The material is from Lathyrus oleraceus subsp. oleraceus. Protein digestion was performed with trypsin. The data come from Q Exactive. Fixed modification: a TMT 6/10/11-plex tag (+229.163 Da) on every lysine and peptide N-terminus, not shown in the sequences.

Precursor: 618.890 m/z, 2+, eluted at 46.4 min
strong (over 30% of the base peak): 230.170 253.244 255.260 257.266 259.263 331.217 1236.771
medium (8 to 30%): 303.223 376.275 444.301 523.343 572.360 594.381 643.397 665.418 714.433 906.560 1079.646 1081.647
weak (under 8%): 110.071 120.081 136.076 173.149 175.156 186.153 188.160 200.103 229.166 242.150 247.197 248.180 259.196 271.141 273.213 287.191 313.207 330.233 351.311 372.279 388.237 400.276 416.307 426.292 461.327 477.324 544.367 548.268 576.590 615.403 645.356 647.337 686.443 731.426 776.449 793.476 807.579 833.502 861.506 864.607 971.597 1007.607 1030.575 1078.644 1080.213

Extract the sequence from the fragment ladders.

Precursor m/z 618.890, charge 2+, neutral mass 1235.765 Da.

In the y series, reading runs from the C-terminus and begins at water plus a proton (19.018):
y1 376.275: +357.257 = K(+229.16)
y2 523.343: +147.068 = F
y3 594.381: +71.038 = A
y4 665.418: +71.037 = A
y5 793.476: +128.058 = Q
y6 906.560: +113.084 = L/I
From: last y ion; to: whole peptide (MH+); difference: 330.21 = T with the terminal +229.16

Beginning at a proton (1.007), read the b ions from the N-terminus:
b1 331.217: +330.210 = T with the terminal +229.16
b2 444.301: +113.084 = L/I
b3 572.360: +128.059 = Q
b4 643.397: +71.037 = A
b5 714.433: +71.036 = A
b6 861.506: +147.073 = F
Remainder from the last b ion to MH+ minus water: 357.26 = K(+229.16)

For the matched peptide, TIQAAFK, the calculated mass is 1235.764 Da. The steps do not tell L from I, so the letters chosen there are not shown by the ladders.

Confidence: 99%
Annotation: 230.170 intact tag | 1236.771 prec | 331.217 b1 | 572.360 b3 | 643.397 b4 | 376.275 y1 | 303.223 a1 | 594.381 y3 | 523.343 y2 | 444.301 b2 | 665.418 y4 | 714.433 b5 | 906.560 y6 | 793.476 y5 | 416.307 a2 | 776.449 y5-NH3 | 615.403 a4 | 544.367 a3 | 120.081 F immonium | 686.443 a5 | 861.506 b6 | 426.292 b2-H2O | 833.502 a6 | 271.141 internal-QAA